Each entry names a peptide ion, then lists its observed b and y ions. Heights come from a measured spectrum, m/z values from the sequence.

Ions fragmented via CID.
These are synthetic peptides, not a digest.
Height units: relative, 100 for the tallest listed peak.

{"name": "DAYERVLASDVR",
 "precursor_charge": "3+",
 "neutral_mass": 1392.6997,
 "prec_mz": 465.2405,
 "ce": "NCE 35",
 "peakList": [[175.1190, 2.1, "y1"], [187.0713, 12.1, "b2"], [195.1108, 0.1, "y3²⁺"], [238.6268, 2.2, "y4²⁺"], [274.1454, 24.4, "y5²⁺"], [274.1874, 24.4, "y2"], [318.1428, 1.5, "b5²⁺"], [330.6874, 9.5, "y6²⁺"], [350.1347, 4.5, "b3"], [367.6770, 10.5, "b6²⁺"], [380.2216, 0.7, "y7²⁺"], [389.2143, 5.8, "y3"], [424.2191, 38.3, "b7²⁺"], [458.2722, 1.6, "y8²⁺"], [459.7376, 0.3, "b8²⁺"], [476.2463, 22.7, "y4"], [479.1772, 0.9, "b4"], [503.2536, 7.3, "b9²⁺"], [522.7935, 26.2, "y9²⁺"], [547.2834, 54.1, "y5"], [560.7671, 9.0, "b10²⁺"], [604.3251, 100.0, "y10²⁺"], [610.3013, 1.6, "b11²⁺"], [635.2784, 3.5, "b5"], [639.8437, 2.3, "y11²⁺"], [660.3675, 6.4, "y6"], [734.3468, 18.3, "b6"], [759.4359, 0.4, "y7"], [847.4308, 4.6, "b7"], [918.4680, 0.8, "b8"]]}

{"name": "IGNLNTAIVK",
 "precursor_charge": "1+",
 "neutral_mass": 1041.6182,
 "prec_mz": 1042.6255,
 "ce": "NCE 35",
 "peakList": [[359.2653, 5.0, "y3"], [398.2398, 16.4, "b4"], [430.3024, 25.0, "y4"], [512.2827, 17.5, "b5"], [531.3501, 47.3, "y5"], [613.3304, 9.5, "b6"], [645.3930, 37.6, "y6"], [684.3675, 38.4, "b7"], [758.4771, 26.9, "y7"], [797.4516, 90.6, "b8"], [872.5200, 25.6, "y8"], [896.5200, 100.0, "b9"], [929.5414, 16.7, "y9"]]}

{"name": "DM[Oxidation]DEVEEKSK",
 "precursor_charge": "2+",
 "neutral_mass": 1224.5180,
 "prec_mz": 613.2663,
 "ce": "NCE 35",
 "peakList": [[234.1448, 15.4, "y2"], [263.0696, 21.9, "b2"], [310.6661, 0.5, "y5²⁺"], [360.2003, 4.6, "y6²⁺"], [362.2398, 20.8, "y3"], [378.0966, 18.9, "b3"], [424.7216, 8.5, "y7²⁺"], [482.2351, 9.1, "y8²⁺"], [491.2824, 44.3, "y4"], [496.6975, 2.4, "b8²⁺"], [507.1392, 22.1, "b4"], [555.7528, 100.0, "y9²⁺"], [606.2076, 11.8, "b5"], [620.3250, 30.9, "y5"], [719.3934, 45.1, "y6"], [735.2502, 14.3, "b6"], [848.4360, 40.8, "y7"], [864.2928, 14.3, "b7"], [963.4630, 58.5, "y8"], [992.3877, 3.9, "b8"], [1079.4198, 11.8, "b9"], [1110.4983, 0.3, "y9"]]}

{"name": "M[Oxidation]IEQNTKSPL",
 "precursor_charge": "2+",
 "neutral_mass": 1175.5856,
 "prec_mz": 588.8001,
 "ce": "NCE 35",
 "peakList": [[229.1547, 69.4, "y2"], [261.1267, 9.5, "b2"], [316.1867, 24.6, "y3"], [330.1898, 2.4, "y6²⁺"], [390.1693, 9.7, "b3"], [394.2191, 0.9, "y7²⁺"], [431.2104, 2.6, "b7²⁺"], [444.2816, 10.1, "y4"], [474.7264, 8.1, "b8²⁺"], [515.2824, 9.9, "y9²⁺"], [518.2279, 6.2, "b4"], [523.2527, 47.2, "b9²⁺"], [545.3293, 9.3, "y5"], [632.2708, 7.1, "b5"], [659.3723, 8.1, "y6"], [733.3185, 13.1, "b6"], [787.4308, 12.9, "y7"], [861.4135, 29.3, "b7"], [916.4734, 22.4, "y8"], [948.4455, 100.0, "b8"], [1029.5575, 4.9, "y9"], [1045.4983, 0.8, "b9"]]}

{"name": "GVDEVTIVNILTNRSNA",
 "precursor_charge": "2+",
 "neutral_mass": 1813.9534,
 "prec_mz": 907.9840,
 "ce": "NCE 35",
 "peakList": [[272.1241, 1.1, "b3"], [291.1299, 5.0, "y3"], [401.1667, 4.6, "b4"], [447.2310, 21.5, "y4"], [500.2351, 10.9, "b5"], [551.3042, 0.5, "y10²⁺"], [561.2739, 34.2, "y5"], [601.2828, 8.4, "b6"], [658.3701, 2.3, "y12²⁺"], [662.3217, 95.5, "y6"], [714.3668, 25.5, "b7"], [762.9227, 48.6, "b14²⁺"], [772.4255, 3.6, "y14²⁺"], [775.4057, 74.2, "y7"], [806.4387, 26.2, "b15²⁺"], [813.4352, 31.9, "b8"], [888.4897, 12.8, "y8"], [927.4782, 5.8, "b9"], [1002.5327, 100.0, "y9"], [1040.5623, 38.7, "b10"], [1101.6011, 94.1, "y10"], [1153.6464, 37.3, "b11"], [1214.6852, 21.0, "y11"], [1254.6940, 15.8, "b12"], [1315.7328, 35.0, "y12"], [1368.7369, 10.2, "b13"], [1414.8013, 5.0, "y13"], [1524.8380, 23.7, "b14"], [1543.8439, 0.3, "y14"], [1611.8701, 8.3, "b15"], [1658.8708, 0.1, "y15"]]}

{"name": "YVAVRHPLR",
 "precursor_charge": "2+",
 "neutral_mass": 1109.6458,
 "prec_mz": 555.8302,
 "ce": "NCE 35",
 "peakList": [[175.1190, 36.4, "y1"], [263.1390, 18.6, "b2"], [288.2030, 3.0, "y2"], [295.1765, 0.5, "b5²⁺"], [334.1761, 15.7, "b3"], [339.7115, 2.1, "y5²⁺"], [363.7059, 1.4, "b6²⁺"], [385.2558, 29.1, "y3"], [389.2458, 4.5, "y6²⁺"], [412.2323, 2.4, "b7²⁺"], [424.7643, 9.8, "y7²⁺"], [433.2445, 3.9, "b4"], [468.7743, 8.0, "b8²⁺"], [474.2985, 7.3, "y8²⁺"], [522.3147, 58.9, "y4"], [589.3456, 34.4, "b5"], [678.4158, 2.1, "y5"], [726.4045, 30.3, "b6"], [777.4842, 2.9, "y6"], [823.4573, 2.0, "b7"], [848.5213, 6.0, "y7"], [936.5414, 100.0, "b8"], [947.5897, 4.9, "y8"]]}

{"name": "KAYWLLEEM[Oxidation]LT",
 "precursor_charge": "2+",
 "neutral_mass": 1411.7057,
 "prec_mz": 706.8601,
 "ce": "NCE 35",
 "peakList": [[200.1394, 0.2, "b2"], [233.1496, 4.2, "y2"], [363.2027, 6.6, "b3"], [380.1850, 3.6, "y3"], [388.2287, 6.0, "b6²⁺"], [452.7500, 0.1, "b7²⁺"], [509.2276, 11.3, "y4"], [517.2713, 1.0, "b8²⁺"], [549.2820, 20.7, "b4"], [590.7890, 38.3, "b9²⁺"], [638.2701, 27.7, "y5"], [647.3311, 100.0, "b10²⁺"], [662.3661, 37.5, "b5"], [751.3542, 22.9, "y6"], [775.4501, 52.4, "b6"], [864.4383, 15.2, "y7"], [904.4927, 33.9, "b7"], [1033.5353, 12.6, "b8"], [1050.5176, 11.3, "y8"], [1180.5707, 27.6, "b9"], [1213.5809, 2.5, "y9"], [1284.6180, 0.1, "y10"], [1293.6548, 3.8, "b10"]]}